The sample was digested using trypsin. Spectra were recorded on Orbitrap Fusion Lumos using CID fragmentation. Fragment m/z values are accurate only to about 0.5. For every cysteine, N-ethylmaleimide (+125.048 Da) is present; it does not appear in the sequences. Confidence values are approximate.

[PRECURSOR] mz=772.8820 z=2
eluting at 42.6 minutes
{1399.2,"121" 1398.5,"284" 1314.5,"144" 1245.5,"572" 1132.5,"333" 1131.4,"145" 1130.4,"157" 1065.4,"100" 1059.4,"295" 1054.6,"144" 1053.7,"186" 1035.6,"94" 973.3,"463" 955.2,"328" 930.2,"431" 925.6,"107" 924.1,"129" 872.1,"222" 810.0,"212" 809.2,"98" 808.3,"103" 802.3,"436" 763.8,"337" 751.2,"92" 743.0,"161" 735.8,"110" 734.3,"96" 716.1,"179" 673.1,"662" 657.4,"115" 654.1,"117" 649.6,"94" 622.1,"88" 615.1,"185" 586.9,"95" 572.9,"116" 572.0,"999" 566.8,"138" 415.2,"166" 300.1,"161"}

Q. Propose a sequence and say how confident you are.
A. IWDAEQETPQSLK, probability 0.99

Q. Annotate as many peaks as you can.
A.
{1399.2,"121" [unknown] 1398.5,"284" [b12] 1314.5,"144" [unknown] 1245.5,"572" [y11] 1132.5,"333" [unknown] 1131.4,"145" [unknown] 1130.4,"157" [y10] 1065.4,"100" [unknown] 1059.4,"295" [y9] 1054.6,"144" [unknown] 1053.7,"186" [unknown] 1035.6,"94" [unknown] 973.3,"463" [b8] 955.2,"328" [b8-H2O] 930.2,"431" [y8] 925.6,"107" [unknown] 924.1,"129" [unknown] 872.1,"222" [b7] 810.0,"212" [unknown] 809.2,"98" [unknown] 808.3,"103" [unknown] 802.3,"436" [y7] 763.8,"337" [precursor-H2O^2] 751.2,"92" [unknown] 743.0,"161" [b6] 735.8,"110" [unknown] 734.3,"96" [unknown] 716.1,"179" [y12^2] 673.1,"662" [y6] 657.4,"115" [unknown] 654.1,"117" [unknown] 649.6,"94" [unknown] 622.1,"88" [unknown] 615.1,"185" [b5] 586.9,"95" [unknown] 572.9,"116" [y5 13C] 572.0,"999" [y5] 566.8,"138" [unknown] 415.2,"166" [b3] 300.1,"161" [b2]}

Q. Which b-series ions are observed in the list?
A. b2, b3, b5, b6, b7, b8 and b12.

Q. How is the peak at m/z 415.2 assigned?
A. The signal at m/z 415.2 corresponds to b3, namely the first 3 residues (IWD), charge 1+.